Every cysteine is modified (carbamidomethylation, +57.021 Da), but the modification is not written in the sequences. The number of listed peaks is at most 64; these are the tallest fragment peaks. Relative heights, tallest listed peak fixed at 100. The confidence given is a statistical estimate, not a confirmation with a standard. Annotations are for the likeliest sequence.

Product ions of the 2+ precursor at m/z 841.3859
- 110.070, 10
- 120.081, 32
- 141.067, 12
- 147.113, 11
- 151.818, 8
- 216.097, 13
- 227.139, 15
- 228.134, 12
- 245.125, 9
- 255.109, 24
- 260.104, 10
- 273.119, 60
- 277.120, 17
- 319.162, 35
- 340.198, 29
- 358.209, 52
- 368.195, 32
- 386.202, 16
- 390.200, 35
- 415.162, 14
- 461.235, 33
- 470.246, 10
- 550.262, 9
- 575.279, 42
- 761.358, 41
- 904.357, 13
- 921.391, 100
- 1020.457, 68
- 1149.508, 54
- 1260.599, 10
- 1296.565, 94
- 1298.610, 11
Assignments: y1 at 147.113; y3 at 319.162; y4 at 390.200; y5 at 461.235; y6 at 575.279; y7 at 761.358; y8 at 921.391; y9 at 1020.457; y10 at 1149.508; y11 at 1296.565; b3 at 216.097; b4 at 273.119; b5 at 386.202; y8-NH3 at 904.357; b2-H2O at 141.067; b4-H2O at 255.109; b5-H2O at 368.195; a4 at 245.125; a5 at 358.209; internal-GGI at 228.134; internal-VC at 260.104; internal-FE at 277.120; immonium F at 120.081
Interpretation: GTGGIFEVCWNAAGDK [0.99]
Molecular formula: C73H108N20O24S | Intensity explained: 88% | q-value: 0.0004 | From protein: F-box-like/WD repeat-containing protein TBL1XR1 (Tbl1xr1, Q8BHJ5) | Order not shown by the fragments: G1-G3, G14-D15

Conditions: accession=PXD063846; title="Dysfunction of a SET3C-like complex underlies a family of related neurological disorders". The sample analysed here came from Mus musculus. Conditions of this sample: strain: Flp-In T-REx 293; material: cells; genotype: TBLR1 knockout; treatment: bait: wild-type TBLR1-mCherry. Proteins were subjected to digestion with trypsin. The peptide ions were fragmented by HCD.